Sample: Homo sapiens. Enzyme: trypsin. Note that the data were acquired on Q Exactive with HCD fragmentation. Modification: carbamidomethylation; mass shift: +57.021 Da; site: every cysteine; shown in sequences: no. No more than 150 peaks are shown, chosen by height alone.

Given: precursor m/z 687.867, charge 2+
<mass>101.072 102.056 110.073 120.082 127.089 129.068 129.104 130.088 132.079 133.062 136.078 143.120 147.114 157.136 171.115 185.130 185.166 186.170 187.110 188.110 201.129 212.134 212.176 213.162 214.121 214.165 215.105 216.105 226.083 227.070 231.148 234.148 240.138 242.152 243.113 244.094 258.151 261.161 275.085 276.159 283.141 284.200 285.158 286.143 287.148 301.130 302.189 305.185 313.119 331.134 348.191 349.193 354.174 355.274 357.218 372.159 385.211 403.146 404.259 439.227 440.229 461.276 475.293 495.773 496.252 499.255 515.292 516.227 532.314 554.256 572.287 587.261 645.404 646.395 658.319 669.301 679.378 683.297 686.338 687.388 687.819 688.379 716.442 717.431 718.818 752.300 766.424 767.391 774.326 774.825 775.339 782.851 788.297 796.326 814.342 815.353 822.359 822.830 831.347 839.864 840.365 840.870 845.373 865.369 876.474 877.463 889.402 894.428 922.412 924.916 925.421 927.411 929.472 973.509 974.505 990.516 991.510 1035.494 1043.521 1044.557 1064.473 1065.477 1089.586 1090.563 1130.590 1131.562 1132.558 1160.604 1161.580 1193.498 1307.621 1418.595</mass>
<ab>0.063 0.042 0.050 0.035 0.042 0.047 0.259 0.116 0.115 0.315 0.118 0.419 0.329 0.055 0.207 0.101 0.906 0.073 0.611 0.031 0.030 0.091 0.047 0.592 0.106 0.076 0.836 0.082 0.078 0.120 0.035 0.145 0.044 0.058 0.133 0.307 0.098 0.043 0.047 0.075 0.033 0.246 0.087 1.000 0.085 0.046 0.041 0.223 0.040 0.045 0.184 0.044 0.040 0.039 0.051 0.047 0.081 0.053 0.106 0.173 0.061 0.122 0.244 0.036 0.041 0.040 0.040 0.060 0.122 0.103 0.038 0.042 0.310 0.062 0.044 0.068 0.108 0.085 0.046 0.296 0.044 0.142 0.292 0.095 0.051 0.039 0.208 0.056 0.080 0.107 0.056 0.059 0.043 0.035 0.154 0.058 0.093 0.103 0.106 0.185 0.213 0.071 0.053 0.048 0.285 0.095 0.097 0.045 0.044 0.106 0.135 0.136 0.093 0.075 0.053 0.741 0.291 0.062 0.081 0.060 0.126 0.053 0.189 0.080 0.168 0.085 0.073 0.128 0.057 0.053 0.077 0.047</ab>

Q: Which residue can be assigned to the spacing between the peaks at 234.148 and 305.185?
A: The observed gap, 71.037, agrees with the residue mass of alanine (A), 71.037.

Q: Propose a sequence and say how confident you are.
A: DVAVNCAGIAVASK
Reliability: 99%

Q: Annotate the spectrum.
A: 286.14 (b3); 215.11 (b2); 990.52 (y10); 187.11 (a2); 147.11 (y1); 645.40 (y7); 716.44 (y8); 876.47 (y9); 129.10 (y1-H2O); 284.20 (int IAV); 475.29 (y5); 305.19 (y3); 1089.59 (y11); 234.15 (y2); 1160.60 (y12); 130.09 (y1-NH3); 404.26 (y4); 258.15 (a3); 285.16 (int AVN); 287.15 (b3 isotope); 385.21 (b4); 242.15 (int AGI); 403.15 (int NCAG); 357.22 (a4); 499.26 (b5)

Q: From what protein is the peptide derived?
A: 3-hydroxyacyl-CoA dehydrogenase type-2 (HSD17B10, Q99714), residues 86 to 99.